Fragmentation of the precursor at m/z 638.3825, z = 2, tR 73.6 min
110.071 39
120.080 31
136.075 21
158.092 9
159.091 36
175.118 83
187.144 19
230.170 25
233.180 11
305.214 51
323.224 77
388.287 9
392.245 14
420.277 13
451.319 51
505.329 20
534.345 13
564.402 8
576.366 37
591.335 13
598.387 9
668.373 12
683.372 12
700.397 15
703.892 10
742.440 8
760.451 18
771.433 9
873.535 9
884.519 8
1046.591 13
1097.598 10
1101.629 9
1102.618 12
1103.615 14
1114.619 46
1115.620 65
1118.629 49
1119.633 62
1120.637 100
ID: (tmtpro)-SLAPSLLDR (99%)
Chemical formula: C50[13C]7H99N13[15N]2O17
Precursor error: -1.1 ppm
Intensity explained: 27%
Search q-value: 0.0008
Observed mass: 1274.750 Da
Residues whose order the peaks leave open: P4-S5, L7-D8
Peak identities: y_1 at 175.118, whole tag at 305.214, b_3 at 576.366, b_2 at 505.329, b_5 at 760.451, y_6 at 700.397, b_1 at 392.245, y_6-NH3 at 683.372, b_6 at 873.535, y_7 at 771.433, y_1-NH3 at 158.092, y_8 at 884.519, b_5-H2O at 742.440

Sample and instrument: The sample under study is from Homo sapiens. Enzymatic digestion was performed using trypsin. The fragmentation method was HCD, and the measurements were made on Orbitrap Exploris 480.